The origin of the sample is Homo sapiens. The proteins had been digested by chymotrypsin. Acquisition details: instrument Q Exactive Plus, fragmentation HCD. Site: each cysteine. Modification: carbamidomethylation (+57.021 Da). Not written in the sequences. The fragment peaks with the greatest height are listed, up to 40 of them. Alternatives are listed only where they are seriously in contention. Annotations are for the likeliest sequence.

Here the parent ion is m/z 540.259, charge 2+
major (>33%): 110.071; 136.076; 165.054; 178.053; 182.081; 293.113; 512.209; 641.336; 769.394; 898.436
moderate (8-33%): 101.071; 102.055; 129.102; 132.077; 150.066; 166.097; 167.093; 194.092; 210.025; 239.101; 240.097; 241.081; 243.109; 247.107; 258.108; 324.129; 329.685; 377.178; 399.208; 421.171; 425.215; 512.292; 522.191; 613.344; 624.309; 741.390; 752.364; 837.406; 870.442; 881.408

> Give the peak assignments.
immonium Q: 101.071
immonium E: 102.055
immonium Y: 136.076
y1: 182.081
int(EQ-H2O): 240.097
b2: 243.109
int(EQ): 258.108
y2-H2O: 293.113
b3: 399.208
y3-H2O: 421.171
b4: 512.292
a5: 613.344
b5-NH3: 624.309
b5: 641.336
b6-NH3: 752.364
b6: 769.394
y6: 837.406
a7: 870.442
b7-NH3: 881.408
b7: 898.436

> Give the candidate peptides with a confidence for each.
NQRLEQEY
Conf.: 99%

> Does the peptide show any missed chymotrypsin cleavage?
Count: 1. Location: after L4.

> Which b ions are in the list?
b2, b3, b4, b5, b6 and b7.